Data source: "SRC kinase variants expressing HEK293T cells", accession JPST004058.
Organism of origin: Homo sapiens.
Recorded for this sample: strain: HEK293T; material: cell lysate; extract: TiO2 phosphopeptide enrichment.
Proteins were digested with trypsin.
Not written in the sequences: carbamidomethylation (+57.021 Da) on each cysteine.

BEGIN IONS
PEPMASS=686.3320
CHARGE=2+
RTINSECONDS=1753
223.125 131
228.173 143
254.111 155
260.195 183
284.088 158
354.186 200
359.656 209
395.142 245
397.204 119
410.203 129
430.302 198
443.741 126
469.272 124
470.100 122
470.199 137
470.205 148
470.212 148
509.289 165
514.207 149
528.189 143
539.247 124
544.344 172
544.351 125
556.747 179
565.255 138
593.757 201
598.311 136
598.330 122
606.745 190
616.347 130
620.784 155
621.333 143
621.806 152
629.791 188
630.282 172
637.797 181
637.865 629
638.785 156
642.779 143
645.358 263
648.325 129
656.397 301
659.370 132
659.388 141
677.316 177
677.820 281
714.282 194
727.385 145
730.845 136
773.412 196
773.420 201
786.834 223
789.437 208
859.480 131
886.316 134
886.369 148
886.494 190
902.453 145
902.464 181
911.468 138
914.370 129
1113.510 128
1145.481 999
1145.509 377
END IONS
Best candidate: IIY[Phospho]NEDNGIIK, very high
Explained intensity: 23% | Species: Homo sapiens | Neutral mass: 1370.649 Da
Ions assigned:
- 260.195: y(2)+
- 430.302: y(4)+
- 544.344: y(5)+
- 659.370: y(6)+
- 902.453: y(8)+
- 1145.481: y(9)+
- 629.791: y(10)++
- 470.205: b(3)+
- 620.784: y(10)-H2O++
- 677.316: p-H2O++
- 677.820: p-NH3++